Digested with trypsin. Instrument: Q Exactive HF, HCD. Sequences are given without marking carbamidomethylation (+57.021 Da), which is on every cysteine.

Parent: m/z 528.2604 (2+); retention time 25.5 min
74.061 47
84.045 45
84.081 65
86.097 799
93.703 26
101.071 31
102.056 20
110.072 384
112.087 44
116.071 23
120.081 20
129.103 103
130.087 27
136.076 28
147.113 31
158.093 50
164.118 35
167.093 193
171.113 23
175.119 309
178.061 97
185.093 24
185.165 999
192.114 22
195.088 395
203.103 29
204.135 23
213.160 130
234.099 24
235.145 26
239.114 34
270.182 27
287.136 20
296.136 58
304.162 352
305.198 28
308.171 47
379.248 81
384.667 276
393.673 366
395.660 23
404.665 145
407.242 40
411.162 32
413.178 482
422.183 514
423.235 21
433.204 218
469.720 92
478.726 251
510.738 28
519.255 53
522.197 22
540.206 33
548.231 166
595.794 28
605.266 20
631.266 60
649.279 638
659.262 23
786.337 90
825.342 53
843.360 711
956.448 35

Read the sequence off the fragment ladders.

A precursor at m/z 528.2604 with charge 2+ means a neutral mass of 1054.506 Da.

The y-ion series, read from the C-terminus, with a start of 19.018 (water plus a proton):
y1 175.119: +156.101 = R
y2 304.162: +129.043 = E
y3 433.204: +129.042 = E
y4 548.231: +115.027 = D
y5 649.279: +101.048 = T
y6 786.337: +137.058 = H
y7 843.360: +57.023 = G
y8 956.448: +113.088 = L/I
Intact peptide (MH+) less the final y ion: 99.07 = V

b ions in order from the N-terminus, measured from a proton (1.007):
b2 213.160: +212.153 = a gap consistent with L/I + V
b3 270.182: +57.022 = G
b4 407.242: +137.060 = H

Record: peptide VIGHTDEER, matched; mass 1054.504 Da, calculated. These steps cannot tell L from I.

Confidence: very high
Fragment matches: 175.119 (y1), 304.162 (y2), 433.204 (y3), 548.231 (y4), 649.279 (y5), 786.337 (y6), 393.673 (y6++), 843.360 (y7), 422.183 (y7++), 956.448 (y8), 478.726 (y8++), 213.160 (b2), 270.182 (b3), 407.242 (b4), 158.093 (y1-NH3), 287.136 (y2-NH3), 631.266 (y5-H2O), 384.667 (y6-H2O++), 825.342 (y7-H2O), 413.178 (y7-H2O++), 469.720 (y8-H2O++), 185.165 (a2), 379.248 (a4), 519.255 (prec-H2O++), 167.093 (internal-GH-CO), 171.113 (internal-IG), 195.088 (internal-GH), 239.114 (internal-HT), 296.136 (internal-GHT), 308.171 (internal-IGH), 411.162 (internal-GHTD), 74.061 (T immonium), 84.045 (E-H2O immonium), 86.097 (L/I immonium), 102.056 (E immonium), 110.072 (H immonium), 112.087 (R-NH3 immonium)